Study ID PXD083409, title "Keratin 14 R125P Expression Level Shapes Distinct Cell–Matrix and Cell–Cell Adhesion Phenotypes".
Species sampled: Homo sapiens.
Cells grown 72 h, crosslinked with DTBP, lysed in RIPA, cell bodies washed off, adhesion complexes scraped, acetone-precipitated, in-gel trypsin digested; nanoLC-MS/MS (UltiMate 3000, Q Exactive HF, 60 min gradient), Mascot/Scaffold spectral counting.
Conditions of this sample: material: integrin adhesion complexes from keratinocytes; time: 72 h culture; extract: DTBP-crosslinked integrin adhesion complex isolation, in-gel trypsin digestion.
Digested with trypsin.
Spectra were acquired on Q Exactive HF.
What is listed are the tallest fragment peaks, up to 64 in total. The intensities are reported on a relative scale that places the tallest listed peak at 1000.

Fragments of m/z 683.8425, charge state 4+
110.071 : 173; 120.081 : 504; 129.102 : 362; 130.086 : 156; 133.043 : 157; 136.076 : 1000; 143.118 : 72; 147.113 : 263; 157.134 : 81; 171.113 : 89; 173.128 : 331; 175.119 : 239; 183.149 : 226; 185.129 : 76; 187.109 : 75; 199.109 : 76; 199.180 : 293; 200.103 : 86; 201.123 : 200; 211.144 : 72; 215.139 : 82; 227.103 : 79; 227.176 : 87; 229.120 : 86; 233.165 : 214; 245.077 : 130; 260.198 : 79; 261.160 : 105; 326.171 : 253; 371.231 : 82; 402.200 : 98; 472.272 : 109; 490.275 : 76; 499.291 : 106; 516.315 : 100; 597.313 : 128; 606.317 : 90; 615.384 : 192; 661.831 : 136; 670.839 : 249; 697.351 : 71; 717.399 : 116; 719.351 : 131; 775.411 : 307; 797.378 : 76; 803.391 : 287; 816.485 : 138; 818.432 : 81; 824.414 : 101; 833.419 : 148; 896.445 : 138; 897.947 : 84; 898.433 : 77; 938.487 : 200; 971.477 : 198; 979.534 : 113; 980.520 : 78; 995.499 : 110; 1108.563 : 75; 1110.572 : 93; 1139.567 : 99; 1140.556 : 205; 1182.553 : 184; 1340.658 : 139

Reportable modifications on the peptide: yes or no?
Reportable modification: yes; carbamidomethylation on C17.

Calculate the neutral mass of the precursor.
Neutral mass = 4 × (m/z − 1.00728) = 2731.341 Da.

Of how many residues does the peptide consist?
22 residues.

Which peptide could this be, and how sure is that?
1) KRGFEVVYMTEPIDEYC(cam)VQQLK 99%

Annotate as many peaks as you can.
imm(F) = 120.08, y(1)-H2O = 129.10, y(1)-NH3 = 130.09, imm(C(cam)) = 133.04, imm(Y) = 136.08, y(1) = 147.11, PI-CO internal = 183.15, EP-CO internal = 199.11, EV-CO internal = 201.12, PI internal = 211.14, EP internal = 227.10, EV internal = 229.12, DE internal = 245.08, y(2) = 260.20, PID internal = 326.17, y(3)-NH3 = 371.23, b(4)-NH3 = 472.27, b(8)++ = 490.28, y(4)-NH3 = 499.29, y(4) = 516.32, b(10)-H2O++ = 597.31, b(10)++ = 606.32, y(5) = 615.38, b(11)-H2O++ = 661.83, b(11)++ = 670.84, b(6) = 717.40, b(12)++ = 719.35, y(6) = 775.41, y(13)-NH3++ = 803.39, b(7) = 816.49, b(14)-H2O++ = 824.41, b(14)++ = 833.42, b(15)++ = 897.95, y(7) = 938.49, b(8) = 979.53, b(9) = 1110.57, y(9) = 1182.55, b(11) = 1340.66

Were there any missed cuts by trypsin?
2 found, after K1 and R2.

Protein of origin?
Heat shock protein HSP 90-beta (HSP90AB1, P08238), residues 505 to 526.